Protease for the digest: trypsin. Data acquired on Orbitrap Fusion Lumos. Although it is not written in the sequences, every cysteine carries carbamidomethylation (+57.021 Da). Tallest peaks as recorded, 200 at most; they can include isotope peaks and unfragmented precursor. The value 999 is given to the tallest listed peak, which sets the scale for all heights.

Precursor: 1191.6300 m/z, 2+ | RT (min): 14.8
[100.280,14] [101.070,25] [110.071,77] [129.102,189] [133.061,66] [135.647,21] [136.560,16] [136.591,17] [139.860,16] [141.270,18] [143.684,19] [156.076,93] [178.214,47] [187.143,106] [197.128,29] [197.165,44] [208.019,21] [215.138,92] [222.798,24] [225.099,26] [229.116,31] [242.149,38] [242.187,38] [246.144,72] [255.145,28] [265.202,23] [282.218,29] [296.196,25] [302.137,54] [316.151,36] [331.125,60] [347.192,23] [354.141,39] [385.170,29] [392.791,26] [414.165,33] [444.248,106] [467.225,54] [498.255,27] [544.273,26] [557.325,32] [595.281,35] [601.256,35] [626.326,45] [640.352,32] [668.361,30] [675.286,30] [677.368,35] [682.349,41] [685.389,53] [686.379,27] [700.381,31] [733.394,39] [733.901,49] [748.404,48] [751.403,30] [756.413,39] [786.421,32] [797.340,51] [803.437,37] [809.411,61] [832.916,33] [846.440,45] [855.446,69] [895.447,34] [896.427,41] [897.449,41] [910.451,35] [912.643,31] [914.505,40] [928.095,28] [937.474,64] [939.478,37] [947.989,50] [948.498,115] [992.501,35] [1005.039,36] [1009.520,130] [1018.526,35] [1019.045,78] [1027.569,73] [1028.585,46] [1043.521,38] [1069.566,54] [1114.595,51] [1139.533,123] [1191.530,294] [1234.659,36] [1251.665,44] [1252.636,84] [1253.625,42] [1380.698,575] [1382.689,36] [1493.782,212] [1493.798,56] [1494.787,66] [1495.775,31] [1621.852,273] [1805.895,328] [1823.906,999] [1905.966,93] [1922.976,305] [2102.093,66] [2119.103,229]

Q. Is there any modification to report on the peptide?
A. Modifications to report: none.

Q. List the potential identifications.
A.
1) KLSDLQTQLSHEIQSDVLTIN, 0.99

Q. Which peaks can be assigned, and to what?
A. 1823.906 b16, 1380.698 b12, 1805.895 b16-H2O, 1922.976 b17, 1621.852 b14, 2119.103 b19-H2O, 1009.520 b18-H2O^2+, 187.143 int. LT-CO, 444.248 b4, 1905.966 b17-NH3, 215.138 int. LT, 110.071 imm H, 1027.569 b9, 246.144 y2, 133.061 y1, 331.125 int. QSD, 1493.798 b13, 467.225 int. LSHE, 685.389 b6, 1114.595 b10, 626.326 b11^2+, 846.440 b15-NH3^2+, 1251.665 b11, 897.449 b8-NH3, 682.349 b12-NH3^2+, 914.505 b8, 354.141 int. SHE, 242.187 b2, 242.149 int. LQ, 1234.659 b11-NH3, 316.151 int. LSD, 1018.526 b18^2+, 786.421 b7, 557.325 b5, 229.116 y2-NH3, 668.361 b6-NH3, 197.128 int. LT-H2O, 225.099 int. SH, 101.070 imm Q, 347.192 y3